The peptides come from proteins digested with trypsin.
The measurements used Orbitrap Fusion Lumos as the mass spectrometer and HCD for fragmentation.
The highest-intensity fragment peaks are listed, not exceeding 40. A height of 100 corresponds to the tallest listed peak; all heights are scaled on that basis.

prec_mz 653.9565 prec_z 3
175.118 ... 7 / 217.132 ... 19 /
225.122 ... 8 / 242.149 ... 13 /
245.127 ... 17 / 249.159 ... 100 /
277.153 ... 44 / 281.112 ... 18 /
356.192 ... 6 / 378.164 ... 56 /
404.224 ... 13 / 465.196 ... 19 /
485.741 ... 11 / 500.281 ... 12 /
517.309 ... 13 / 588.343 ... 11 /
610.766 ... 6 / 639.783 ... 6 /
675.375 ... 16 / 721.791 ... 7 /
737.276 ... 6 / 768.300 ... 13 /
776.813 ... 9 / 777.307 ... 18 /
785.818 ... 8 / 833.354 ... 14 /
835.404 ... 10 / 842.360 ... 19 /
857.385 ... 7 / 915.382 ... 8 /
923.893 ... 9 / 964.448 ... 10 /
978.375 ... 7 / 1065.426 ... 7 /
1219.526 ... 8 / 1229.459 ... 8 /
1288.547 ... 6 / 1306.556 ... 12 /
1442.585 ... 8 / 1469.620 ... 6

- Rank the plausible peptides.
  IYIQNVDHC(+57.02)NTHSPFD
Probability correct: 0.99

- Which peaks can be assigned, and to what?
  249.16 -> a2; 378.16 -> y3; 277.15 -> b2; 465.20 -> y4; 217.13 -> int PF-CO; 842.36 -> y14^2; 777.31 -> y13-NH3^2; 281.11 -> y2; 245.13 -> int PF; 833.35 -> y14-H2O^2; 242.15 -> int IQ; 500.28 -> b4-H2O; 776.81 -> y13-H2O^2; 923.89 -> y15^2; 785.82 -> y13^2; 915.38 -> y15-NH3^2; 1229.46 -> y10; 721.79 -> y12^2; 356.19 -> int IQN

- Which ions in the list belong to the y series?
  y2, y3, y4, y10, y12, y13, y14 and y15.

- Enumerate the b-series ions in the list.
  b2.